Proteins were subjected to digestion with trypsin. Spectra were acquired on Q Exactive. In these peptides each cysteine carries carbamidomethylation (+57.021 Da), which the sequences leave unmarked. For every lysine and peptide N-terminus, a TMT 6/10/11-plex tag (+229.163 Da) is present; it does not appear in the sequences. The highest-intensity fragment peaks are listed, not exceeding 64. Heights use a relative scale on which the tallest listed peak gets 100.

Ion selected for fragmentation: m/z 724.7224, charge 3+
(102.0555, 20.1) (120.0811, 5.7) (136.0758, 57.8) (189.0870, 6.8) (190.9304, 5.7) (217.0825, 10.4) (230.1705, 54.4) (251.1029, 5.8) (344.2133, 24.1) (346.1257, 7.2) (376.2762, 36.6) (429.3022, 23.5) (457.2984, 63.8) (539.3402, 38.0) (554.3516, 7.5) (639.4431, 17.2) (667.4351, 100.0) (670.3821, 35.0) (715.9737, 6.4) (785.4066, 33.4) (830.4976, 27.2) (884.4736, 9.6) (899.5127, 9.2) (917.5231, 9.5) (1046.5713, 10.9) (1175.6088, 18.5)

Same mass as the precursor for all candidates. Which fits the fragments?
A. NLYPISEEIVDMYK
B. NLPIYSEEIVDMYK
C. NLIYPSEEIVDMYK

Option: B; peptide: NLPIYSEEIVDMYK.

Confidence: 0.99
Interpreted peaks:
| m/z | ion |
|---|---|
| 102.0555 | imm. E |
| 136.0758 | imm. Y |
| 189.0870 | int SE-CO |
| 217.0825 | int SE |
| 230.1705 | tag ion |
| 251.1029 | int YS |
| 344.2133 | b_1 |
| 346.1257 | int SEE |
| 376.2762 | y_1 |
| 429.3022 | a_2 |
| 457.2984 | b_2 |
| 539.3402 | y_2 |
| 554.3516 | b_3 |
| 639.4431 | a_4 |
| 667.4351 | b_4 |
| 670.3821 | y_3 |
| 785.4066 | y_4 |
| 830.4976 | b_5 |
| 884.4736 | y_5 |
| 899.5127 | b_6-H2O |
| 917.5231 | b_6 |
| 1046.5713 | b_7 |
| 1175.6088 | b_8 |